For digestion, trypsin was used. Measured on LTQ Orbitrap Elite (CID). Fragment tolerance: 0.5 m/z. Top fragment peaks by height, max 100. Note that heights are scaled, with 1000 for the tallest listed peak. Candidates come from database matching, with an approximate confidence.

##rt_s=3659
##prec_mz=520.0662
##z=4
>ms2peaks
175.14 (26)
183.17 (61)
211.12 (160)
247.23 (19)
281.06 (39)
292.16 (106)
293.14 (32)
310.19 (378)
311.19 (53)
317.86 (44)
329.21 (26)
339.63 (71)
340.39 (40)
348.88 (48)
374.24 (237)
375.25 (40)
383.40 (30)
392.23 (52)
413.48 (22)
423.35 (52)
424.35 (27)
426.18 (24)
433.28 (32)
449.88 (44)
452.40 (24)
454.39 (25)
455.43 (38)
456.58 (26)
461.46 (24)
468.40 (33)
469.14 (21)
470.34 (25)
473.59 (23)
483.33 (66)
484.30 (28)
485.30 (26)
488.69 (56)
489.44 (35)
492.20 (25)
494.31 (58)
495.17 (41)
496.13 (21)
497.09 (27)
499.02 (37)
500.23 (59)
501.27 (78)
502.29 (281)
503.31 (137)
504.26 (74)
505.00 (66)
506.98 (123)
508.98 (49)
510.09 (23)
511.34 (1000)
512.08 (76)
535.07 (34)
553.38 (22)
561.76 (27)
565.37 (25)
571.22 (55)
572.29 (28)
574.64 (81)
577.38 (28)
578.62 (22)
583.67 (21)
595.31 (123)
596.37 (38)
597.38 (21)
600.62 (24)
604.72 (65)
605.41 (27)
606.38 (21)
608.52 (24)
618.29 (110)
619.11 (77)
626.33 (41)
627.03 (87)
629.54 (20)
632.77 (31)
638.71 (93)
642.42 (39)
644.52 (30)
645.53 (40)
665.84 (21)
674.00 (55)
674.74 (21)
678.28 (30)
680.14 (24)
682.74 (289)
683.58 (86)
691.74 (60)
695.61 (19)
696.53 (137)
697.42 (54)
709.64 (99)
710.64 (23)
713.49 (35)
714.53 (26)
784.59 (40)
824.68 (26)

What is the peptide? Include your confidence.
EAFKLAAAKLPIKTTFVTK
Confidence: 0.99

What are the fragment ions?
494.31 is y4, 574.64 is y10^2+, 595.31 is y5, 596.37 is y5 isotope, 618.29 is b12-H2O^2+, 696.53 is y6, 697.42 is y6 isotope, 709.64 is y13^2+

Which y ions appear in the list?
y4, y5, y6, y10 and y13.

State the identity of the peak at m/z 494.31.
The signal at m/z 494.31 is annotated y4: the last 4 residues (FVTK), charge 1+.

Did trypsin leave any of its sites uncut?
No cut occurred after K4, K9 and K13, so the count is 3.